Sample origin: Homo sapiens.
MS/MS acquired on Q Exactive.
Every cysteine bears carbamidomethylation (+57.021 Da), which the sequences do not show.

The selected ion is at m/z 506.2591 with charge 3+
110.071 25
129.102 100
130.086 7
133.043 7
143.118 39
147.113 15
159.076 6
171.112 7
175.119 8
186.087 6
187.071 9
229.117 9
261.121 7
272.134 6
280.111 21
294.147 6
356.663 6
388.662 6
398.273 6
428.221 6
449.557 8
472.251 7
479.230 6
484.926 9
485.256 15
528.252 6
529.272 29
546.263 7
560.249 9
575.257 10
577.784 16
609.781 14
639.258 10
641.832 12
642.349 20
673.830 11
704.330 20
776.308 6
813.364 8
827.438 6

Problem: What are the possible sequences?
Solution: GLKVEITHCGQM[+15.9949]K
Estimated confidence: 0.99

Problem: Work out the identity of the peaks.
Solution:
147.113 y(1)
294.147 y(2)
479.230 y(4)
639.258 y(5)
388.662 y(6)^2
560.249 y(9)^2
609.781 y(10)^2
673.830 y(11)^2
449.557 y(11)^3
171.112 b(2)
398.273 b(4)
129.102 y(1)-H2O
130.086 y(1)-NH3
575.257 y(5)-CH4SO
356.663 y(6)-CH4SO^2
813.364 y(7)-CH4SO
528.252 y(9)-CH4SO^2
577.784 y(10)-CH4SO^2
641.832 y(11)-CH4SO^2
143.118 a(2)
484.926 precursor-CH4SO^3
110.071 imm(H)
133.043 imm(C(cam))
485.256 precursor-CH4SO^3 iso1